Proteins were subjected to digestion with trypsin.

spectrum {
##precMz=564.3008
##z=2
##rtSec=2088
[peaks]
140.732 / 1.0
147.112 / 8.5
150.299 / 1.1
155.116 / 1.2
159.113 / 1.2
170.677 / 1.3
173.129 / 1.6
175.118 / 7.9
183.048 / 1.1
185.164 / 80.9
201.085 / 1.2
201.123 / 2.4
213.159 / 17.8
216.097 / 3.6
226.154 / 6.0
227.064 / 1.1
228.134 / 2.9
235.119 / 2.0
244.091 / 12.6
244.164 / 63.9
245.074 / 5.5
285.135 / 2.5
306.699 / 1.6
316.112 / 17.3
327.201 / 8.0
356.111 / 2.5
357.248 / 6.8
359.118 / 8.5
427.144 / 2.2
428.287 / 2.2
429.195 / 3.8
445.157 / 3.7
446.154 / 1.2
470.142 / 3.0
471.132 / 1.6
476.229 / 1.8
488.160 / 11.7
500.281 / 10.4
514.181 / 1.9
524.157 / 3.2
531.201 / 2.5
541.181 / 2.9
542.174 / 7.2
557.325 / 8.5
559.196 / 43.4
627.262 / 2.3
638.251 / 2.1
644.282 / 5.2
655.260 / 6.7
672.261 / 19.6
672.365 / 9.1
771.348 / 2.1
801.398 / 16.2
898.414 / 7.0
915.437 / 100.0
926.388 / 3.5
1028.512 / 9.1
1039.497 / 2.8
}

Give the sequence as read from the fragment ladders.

Precursor: m/z 564.3008; charge: 2+; neutral mass: 1126.587 Da.

From a start of water plus a proton (19.018), the y ions read from the C-terminal end:
y1 147.112: +128.094 = K
y2 244.164: +97.052 = P
y3 357.248: +113.084 = L/I
y4 428.287: +71.039 = A
y5 557.325: +129.038 = E
y7 801.398: +244.073 = a gap consistent with D + E, or M(+15.99) + P
y8 915.437: +114.039 = N
y9 1028.512: +113.075 = L/I
Remaining mass between the last y ion and MH+: 99.08 = V

Starting from a proton (1.007), the b series reads from the N-terminus:
b2 213.159: +212.152 = a gap consistent with L/I + V
b3 327.201: +114.042 = N
b? 771.348: +444.147 = a gap of unknown composition
End of the b ladder to MH+ - H2O: 338.24 = a gap of unknown composition

Putting the steps together: VLN[244.073 Da]EALPK. This is not a full sequence. Mass does not tell L from I, so L stands for either.

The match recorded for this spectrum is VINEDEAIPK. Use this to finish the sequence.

Gap 244.073 -> ED (244.070)
Total: 1126.587 Da calculated, 1126.587 Da from the precursor.

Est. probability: 99%
Annotated peaks:
m/z 147.112: y1
m/z 185.164: a2
m/z 201.085: int EA
m/z 213.159: b2
m/z 216.097: int NE-CO
m/z 226.154: y2-H2O
m/z 227.064: int ED-H2O
m/z 228.134: int IN
m/z 244.091: int NE
m/z 244.164: y2
m/z 245.074: int ED
m/z 316.112: int DEA
m/z 327.201: b3
m/z 357.248: y3
m/z 359.118: int NED
m/z 428.287: y4
m/z 429.195: int DEAI
m/z 445.157: int EDEA
m/z 488.160: int NEDE
m/z 557.325: y5
m/z 771.348: b7
m/z 801.398: y7
m/z 898.414: y8-NH3
m/z 915.437: y8
m/z 1028.512: y9